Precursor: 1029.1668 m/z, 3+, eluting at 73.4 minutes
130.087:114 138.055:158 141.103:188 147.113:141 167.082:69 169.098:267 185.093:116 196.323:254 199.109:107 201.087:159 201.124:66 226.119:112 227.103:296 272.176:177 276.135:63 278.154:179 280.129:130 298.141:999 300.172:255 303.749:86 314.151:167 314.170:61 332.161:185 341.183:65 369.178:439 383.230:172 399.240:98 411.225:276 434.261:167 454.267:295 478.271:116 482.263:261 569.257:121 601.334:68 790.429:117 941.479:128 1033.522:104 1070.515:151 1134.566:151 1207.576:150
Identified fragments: 147.113 = y1 +K | 278.154 = y2 +M | 478.271 = y4 +SI | 1070.515 = y9 | 1207.576 = y10 +H | 169.098 = b2 +AP | 298.141 = b3 +E | 369.178 = b4 +A | 482.263 = b5 +L | 941.479 = b9 | 130.087 = y1-NH3 | 280.129 = b3-H2O | 141.103 = a2 | 341.183 = a4 | 454.267 = a5 | 167.082 = int(PS-H2O) | 185.093 = int(PS) | 199.109 = int(PE-CO) | 201.087 = int(EA) | 201.124 = int(SI) | 226.119 = int(QP) | 227.103 = int(PE) | 276.135 = int(FQ) | 314.151 = int(PSF-H2O) | 314.170 = int(EAL) | 332.161 = int(PSF) | 411.225 = int(PEAL)
Top candidate: APEALFQPSFLGM(ox)ESSGIHETTFNSIMK
How sure: good, 90%
Close rivals: none
Chemical formula: C137H209N33O44S2
Theoretical neutral mass: 3084.4573 Da
Precursor mass error: +6.9 ppm
Intensity explained: 73%
Bonds covered: 10 of 27
Observed mass: 3084.479 Da

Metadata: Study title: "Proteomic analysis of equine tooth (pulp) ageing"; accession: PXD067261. The analysed material came from Equus caballus. Conditions of this sample: material: dental pulp of cheek tooth; extract: guanidine hydrochloride extract. enzyme=trypsin. Source instrument: Q Exactive HF.